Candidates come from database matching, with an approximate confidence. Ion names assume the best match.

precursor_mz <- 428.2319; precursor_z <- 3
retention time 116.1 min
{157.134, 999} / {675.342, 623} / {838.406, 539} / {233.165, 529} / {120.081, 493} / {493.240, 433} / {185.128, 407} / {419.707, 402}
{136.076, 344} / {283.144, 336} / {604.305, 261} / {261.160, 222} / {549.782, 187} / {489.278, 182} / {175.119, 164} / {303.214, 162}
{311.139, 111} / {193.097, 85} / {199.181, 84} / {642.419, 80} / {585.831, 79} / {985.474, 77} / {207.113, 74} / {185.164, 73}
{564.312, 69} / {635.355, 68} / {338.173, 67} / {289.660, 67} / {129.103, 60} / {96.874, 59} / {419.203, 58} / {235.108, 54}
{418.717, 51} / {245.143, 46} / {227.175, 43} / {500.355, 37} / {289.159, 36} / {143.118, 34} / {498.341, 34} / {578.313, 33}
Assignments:
- y1, 175.119
- y2, 303.214
- y4, 489.278
- y4++, 245.143
- y5, 604.305
- y6, 675.342
- y6++, 338.173
- y7, 838.406
- y7++, 419.707
- y8, 985.474
- y8++, 493.240
- y9++, 549.782
- b2, 185.128
- a2, 157.134
- int(LL-CO), 199.181
- int(YA-CO), 207.113
- int(LL), 227.175
- int(LF-CO), 233.165
- int(YA), 235.108
- int(LF), 261.160
- int(FY-CO), 283.144
- int(FY), 311.139
- imm. F, 120.081
- imm. Y, 136.076
ID: ALLFYADGEKR
Posterior probability: 0.99
Other possibilities: none
Calculated mass: 1281.6717 Da
Share of listed intensity explained: 88%
Specificity: one end was not made by the enzyme

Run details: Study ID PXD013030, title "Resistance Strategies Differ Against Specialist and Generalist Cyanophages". Experimental condition: organism: Synechococcus; treatment: cyanophage infection. The peptides come from proteins digested with trypsin. The measurements used Q Exactive as the mass spectrometer and HCD for fragmentation.